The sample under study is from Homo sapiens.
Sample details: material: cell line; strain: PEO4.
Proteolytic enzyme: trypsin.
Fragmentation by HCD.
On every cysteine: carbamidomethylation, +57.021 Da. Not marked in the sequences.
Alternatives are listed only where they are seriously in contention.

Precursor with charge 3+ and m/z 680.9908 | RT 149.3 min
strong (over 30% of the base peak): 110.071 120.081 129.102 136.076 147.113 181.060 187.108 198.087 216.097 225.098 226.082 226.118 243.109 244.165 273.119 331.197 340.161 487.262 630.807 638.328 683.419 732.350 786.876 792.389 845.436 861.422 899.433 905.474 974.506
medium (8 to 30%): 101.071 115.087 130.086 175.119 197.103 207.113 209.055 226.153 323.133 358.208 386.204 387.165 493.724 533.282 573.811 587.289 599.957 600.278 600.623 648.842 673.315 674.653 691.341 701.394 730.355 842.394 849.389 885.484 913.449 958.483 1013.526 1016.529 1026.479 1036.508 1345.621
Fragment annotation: 147.113 is y1; 244.165 is y2; 331.197 is y3; 691.341 is y6; 792.389 is y7; 905.474 is y8; 1036.508 is y9; 587.289 is y10 2+; 1345.621 is y12; 673.315 is y12 2+; 786.876 is y14 2+; 899.433 is y16 2+; 599.957 is y16 3+; 243.109 is b2; 340.161 is b3; 129.102 is y1-H2O; 130.086 is y1-NH3; 226.153 is y2-H2O; 842.394 is y15-NH3 2+; 225.098 is b2-H2O; 226.082 is b2-NH3; 323.133 is b3-NH3; 849.389 is b8-H2O; 493.724 is b9-H2O 2+; 101.071 is a1; 674.653 is precursor-H2O 3+; 226.118 is int(PQ); 110.071 is imm H
Peptide call: QNPQNIGDHMLTCSLSPK via the M+1 peak
P(correct): 90%
Modifications: only the fixed ones; Bond coverage: 12 of 17; Precursor neutral mass: 2039.951 Da (M+1 peak)